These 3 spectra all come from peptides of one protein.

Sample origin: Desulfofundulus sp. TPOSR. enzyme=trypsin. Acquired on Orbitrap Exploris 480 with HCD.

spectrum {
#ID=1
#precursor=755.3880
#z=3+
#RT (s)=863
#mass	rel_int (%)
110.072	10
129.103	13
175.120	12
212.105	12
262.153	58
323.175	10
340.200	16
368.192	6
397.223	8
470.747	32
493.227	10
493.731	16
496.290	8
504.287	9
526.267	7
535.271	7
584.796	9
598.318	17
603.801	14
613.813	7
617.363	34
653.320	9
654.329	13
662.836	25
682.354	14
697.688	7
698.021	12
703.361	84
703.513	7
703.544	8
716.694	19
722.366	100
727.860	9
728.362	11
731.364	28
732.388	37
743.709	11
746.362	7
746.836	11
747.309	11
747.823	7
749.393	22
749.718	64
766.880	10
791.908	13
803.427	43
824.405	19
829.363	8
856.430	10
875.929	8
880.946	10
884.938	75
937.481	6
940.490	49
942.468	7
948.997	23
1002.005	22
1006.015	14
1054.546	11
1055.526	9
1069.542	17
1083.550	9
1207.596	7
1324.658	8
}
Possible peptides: {"VGPNKGEKFTHEHADLLESR": 0.99}
Ions assigned: b(13)-H2O 2+ 722.366, y(18) 3+ 703.361, y(15) 2+ 884.938, precursor-NH3 3+ 749.718, y(2) 262.153, y(8) 940.490, y(7) 803.427, y(6) 732.388, y(5) 617.363, y(8) 2+ 470.747, b(13) 2+ 731.364, b(12) 2+ 662.836, y(16) 2+ 948.997, precursor-H2O 3+ 749.393, b(18) 2+ 1002.005, b(15) 2+ 824.405, b(11) 2+ 598.318, y(9) 1069.542, a(4) 340.200, y(17) 2+ 1006.015, y(10) 2+ 603.801, b(7) 682.354, y(13) 2+ 791.908, a(2) 129.103, y(11) 2+ 654.329, int(PN) 212.105, y(1) 175.120, y(12) 2+ isotope 728.362, y(18) 2+ 1054.546, y(14) 2+ 856.430, b(16) 2+ 880.946, b(14) 2+ 766.880, H immonium 110.072, y(12) 2+ 727.860, y(4) 504.287, b(5) 496.290, b(12) 1324.658, y(15)-H2O 2+ 875.929, b(8)-NH3 2+ 397.223, y(9) 2+ 535.271, y(9)-H2O 2+ 526.267, b(4) 368.192, b(17) 2+ 937.481

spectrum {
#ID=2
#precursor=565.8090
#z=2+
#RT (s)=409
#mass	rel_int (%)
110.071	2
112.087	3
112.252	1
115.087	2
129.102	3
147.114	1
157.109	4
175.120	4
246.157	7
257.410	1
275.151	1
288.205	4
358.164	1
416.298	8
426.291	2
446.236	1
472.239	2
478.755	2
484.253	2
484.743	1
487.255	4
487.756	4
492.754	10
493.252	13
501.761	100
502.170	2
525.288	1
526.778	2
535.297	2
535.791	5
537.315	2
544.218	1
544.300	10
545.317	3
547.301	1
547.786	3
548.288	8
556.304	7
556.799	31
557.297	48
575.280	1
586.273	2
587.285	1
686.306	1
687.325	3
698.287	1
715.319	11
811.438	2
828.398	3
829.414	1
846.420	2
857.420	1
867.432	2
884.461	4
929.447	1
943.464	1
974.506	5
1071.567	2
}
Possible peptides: {"RYHEELRK": 0.99}
Ions assigned: precursor-NH3 2+ 557.297, precursor-H2O 2+ 556.799, b(5) 715.319, b(7) 2+ 492.754, y(3) 416.298, y(7) 974.506, y(7) 2+ 487.756, R-NH3 immonium 112.087, a(5) 687.325, y(1)-H2O 129.102, b(6) 828.398, y(6) 811.438, b(4) 586.273, y(7)-H2O 2+ 478.755, H immonium 110.071, b(5) 2+ 358.164, y(1) 147.114, b(5)-NH3 698.287

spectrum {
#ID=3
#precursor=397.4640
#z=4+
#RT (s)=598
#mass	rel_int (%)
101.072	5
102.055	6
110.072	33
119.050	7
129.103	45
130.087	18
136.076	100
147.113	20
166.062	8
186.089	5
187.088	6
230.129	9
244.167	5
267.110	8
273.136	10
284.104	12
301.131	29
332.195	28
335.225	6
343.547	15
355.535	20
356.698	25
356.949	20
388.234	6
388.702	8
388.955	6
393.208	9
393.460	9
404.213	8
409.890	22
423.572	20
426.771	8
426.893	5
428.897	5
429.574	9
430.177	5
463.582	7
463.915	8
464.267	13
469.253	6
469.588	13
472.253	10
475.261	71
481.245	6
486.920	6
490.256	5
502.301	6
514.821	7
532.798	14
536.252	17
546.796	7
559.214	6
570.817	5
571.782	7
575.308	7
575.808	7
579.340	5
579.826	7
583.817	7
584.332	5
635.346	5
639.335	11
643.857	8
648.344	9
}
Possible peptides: {"YHEELRKEGLGQK": 0.99}
Ions assigned: Y immonium 136.076, y(12) 3+ 475.261, y(1)-H2O 129.103, H immonium 110.072, b(2) 301.131, y(3) 332.195, y(12) 4+ 356.698, y(12) 4+ isotope 356.949, y(1) 147.113, y(1)-NH3 130.087, y(9) 3+ 343.547, a(2) 273.136, precursor-NH3 4+ 393.208, precursor-NH3 4+ isotope 393.460, y(11) 3+ 429.574, y(11) 2+ 643.857, int(HE) 267.110, b(9) 2+ 571.782, y(9) 2+ 514.821, y(5) 502.301, b(4) 559.214, E immonium 102.055, y(10) 2+ 579.340, b(3) 430.177, int(GQ) 186.089, y(11)-NH3 2+ 635.346, y(10)-NH3 2+ 570.817, Q immonium 101.072

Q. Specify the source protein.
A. Succinate dehydrogenase / fumarate reductase flavoprotein subunit (SAMN02745219_03089, A0A1M6L904, Desulfofundulus thermosubterraneus).

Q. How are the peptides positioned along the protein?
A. VGPNKGEKFTHEHADLLESR (54-73), RYHEELRK (505-512), YHEELRKEGLGQK (506-518).

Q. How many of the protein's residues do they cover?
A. 34/533 residues (6%).